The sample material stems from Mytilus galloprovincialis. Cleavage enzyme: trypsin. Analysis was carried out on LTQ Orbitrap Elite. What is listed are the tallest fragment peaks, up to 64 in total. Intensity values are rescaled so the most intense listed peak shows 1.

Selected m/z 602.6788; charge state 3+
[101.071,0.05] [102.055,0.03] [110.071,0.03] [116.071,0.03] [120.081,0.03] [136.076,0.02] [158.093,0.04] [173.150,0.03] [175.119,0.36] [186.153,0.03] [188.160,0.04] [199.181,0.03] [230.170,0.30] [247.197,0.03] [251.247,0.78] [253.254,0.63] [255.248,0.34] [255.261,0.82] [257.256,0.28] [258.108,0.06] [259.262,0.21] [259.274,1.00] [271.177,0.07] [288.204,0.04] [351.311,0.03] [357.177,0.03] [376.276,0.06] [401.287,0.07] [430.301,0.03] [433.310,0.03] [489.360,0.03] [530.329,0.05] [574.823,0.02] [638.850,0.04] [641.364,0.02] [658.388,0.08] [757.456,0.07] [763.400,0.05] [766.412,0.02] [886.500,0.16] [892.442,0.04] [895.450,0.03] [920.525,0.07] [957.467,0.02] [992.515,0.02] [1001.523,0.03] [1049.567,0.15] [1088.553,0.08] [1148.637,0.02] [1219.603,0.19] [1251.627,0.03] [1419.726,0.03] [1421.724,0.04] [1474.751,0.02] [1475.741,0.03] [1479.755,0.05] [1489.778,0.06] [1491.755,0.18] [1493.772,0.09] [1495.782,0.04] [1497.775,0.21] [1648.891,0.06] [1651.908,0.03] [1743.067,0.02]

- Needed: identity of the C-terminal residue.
  Arginine, written R.

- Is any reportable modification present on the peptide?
  Modified: yes (a TMT 6/10/11-plex tag on the N-terminus and a TMT 6/10/11-plex tag on K1).

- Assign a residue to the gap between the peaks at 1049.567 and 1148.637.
  Delta = 99.070; match: valine (V) (residue mass 99.068).

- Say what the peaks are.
  175.119 [y1 +R], 288.204 [y2 +I], 401.287 [y3 +I], 530.329 [y4 +E], 658.388 [y5 +Q], 757.456 [y6 +V], 886.500 [y7 +E], 1001.523 [y8 +D], 1088.553 [y9 +S], 1219.603 [y10 +M], 920.525 [b4], 1049.567 [b5 +E], 1148.637 [b6 +V], 574.823 [b6(2+)], 638.850 [b7(2+) +Q], 158.093 [y1-17], 271.177 [y2-17], 641.364 [y5-17], 357.177 [internal EVQ], 101.071 [immonium Q], 102.055 [immonium E], 230.170 [tag ion]

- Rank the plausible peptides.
  1. (+229.16)-K(+229.16)MSDEVQEIIR | 99%